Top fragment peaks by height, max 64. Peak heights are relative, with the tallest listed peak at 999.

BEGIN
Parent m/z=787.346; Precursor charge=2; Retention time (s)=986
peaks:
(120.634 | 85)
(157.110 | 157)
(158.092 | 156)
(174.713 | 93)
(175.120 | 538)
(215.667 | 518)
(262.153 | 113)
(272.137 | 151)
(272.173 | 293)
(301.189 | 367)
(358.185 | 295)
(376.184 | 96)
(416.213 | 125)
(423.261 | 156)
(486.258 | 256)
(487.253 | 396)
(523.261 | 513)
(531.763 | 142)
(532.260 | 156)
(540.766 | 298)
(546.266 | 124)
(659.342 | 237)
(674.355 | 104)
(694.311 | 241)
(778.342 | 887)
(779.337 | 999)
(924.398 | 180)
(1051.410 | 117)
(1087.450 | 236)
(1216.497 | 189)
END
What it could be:
  GGSREYETGGGSSSSR, probability 0.90
Elemental formula: C60H96N22O28; Share of listed intensity explained: 49%; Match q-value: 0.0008; Protein match: RNA-binding protein 15 (Rbm15, Q0VBL3); Species: Mus musculus; Order not shown by the fragments: G1-R4, G9-S14
Annotation: 175.12: y1; 262.15: y2; 694.31: y8; 924.40: y10; 1087.45: y11; 1216.50: y12; 358.19: b4; 779.34: b7; 157.11: y1-H2O; 158.09: y1-NH3; 778.34: prec-H2O++

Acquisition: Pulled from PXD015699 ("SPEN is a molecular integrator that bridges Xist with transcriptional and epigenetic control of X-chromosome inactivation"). The sample material stems from Mus musculus. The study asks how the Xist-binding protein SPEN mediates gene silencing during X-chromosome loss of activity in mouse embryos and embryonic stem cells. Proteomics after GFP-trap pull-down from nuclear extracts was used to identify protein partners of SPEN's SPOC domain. Recorded for this sample: material: nuclear extract; extract: GFP-trap immunoprecipitate. Digestion was done with trypsin. MS/MS on Q Exactive HF-X, fragmentation by HCD.